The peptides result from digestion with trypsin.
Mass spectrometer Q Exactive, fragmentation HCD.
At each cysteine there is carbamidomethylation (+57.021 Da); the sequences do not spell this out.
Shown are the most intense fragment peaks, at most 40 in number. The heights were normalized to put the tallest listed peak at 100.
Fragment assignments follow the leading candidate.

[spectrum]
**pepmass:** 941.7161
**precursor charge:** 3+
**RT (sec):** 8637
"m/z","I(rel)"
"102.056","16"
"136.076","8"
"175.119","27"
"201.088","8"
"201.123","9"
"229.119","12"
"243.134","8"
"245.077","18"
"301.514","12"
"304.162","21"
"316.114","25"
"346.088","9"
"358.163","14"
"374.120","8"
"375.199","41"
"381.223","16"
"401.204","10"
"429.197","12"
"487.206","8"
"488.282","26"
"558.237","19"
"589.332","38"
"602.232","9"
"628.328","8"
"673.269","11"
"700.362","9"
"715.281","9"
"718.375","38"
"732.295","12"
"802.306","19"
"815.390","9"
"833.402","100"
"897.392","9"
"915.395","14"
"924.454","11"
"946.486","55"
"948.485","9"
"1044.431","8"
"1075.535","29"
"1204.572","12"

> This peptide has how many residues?
Its length is 24 residues.

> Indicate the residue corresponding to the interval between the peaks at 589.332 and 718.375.
The match is glutamate (E): gap 129.043, residue mass 129.043.

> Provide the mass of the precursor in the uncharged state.
2822.126 Da, found by subtracting 1.00728 from the m/z and multiplying the difference by 3.

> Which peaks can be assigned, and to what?
y1 +R at 175.119 | y2 +E at 304.162 | y3 +A at 375.199 | y4 +L at 488.282 | y5 +T at 589.332 | y6 +E at 718.375 | y7 +D at 833.402 | y8 +L at 946.486 | y9 +E at 1075.535 | y10 +E at 1204.572 | b2 +AE at 201.088 | b3 +D at 316.114 | b4 +L at 429.197 | b5 +E at 558.237 | b6 +D at 673.269 | b7 +E at 802.306 | b8 +L at 915.395 | b9 +E at 1044.431 | y6-H2O at 700.362 | y7-H2O at 815.390 | b8-H2O at 897.392 | a4 at 401.204 | internal DL-CO at 201.123 | internal DL at 229.119 | internal LE at 243.134 | internal ED at 245.077 | internal DDD at 346.088 | internal EDL at 358.163 | internal EDE at 374.120 | internal EDLE at 487.206 | E immonium at 102.056

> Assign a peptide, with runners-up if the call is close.
AEDLEDELEDDDDDEELDETLAER
Match confidence: 0.99

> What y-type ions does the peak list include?
y1, y2, y3, y4, y5, y6, y7, y8, y9 and y10.

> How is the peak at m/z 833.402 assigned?
Ion: y7. m/z: 833.402. Corresponds to the last 7 residues (DETLAER), charge 1+.

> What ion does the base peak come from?
At m/z 833.402 the ion is y7, which denotes the last 7 residues (DETLAER), charge 1+.

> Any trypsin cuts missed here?
None.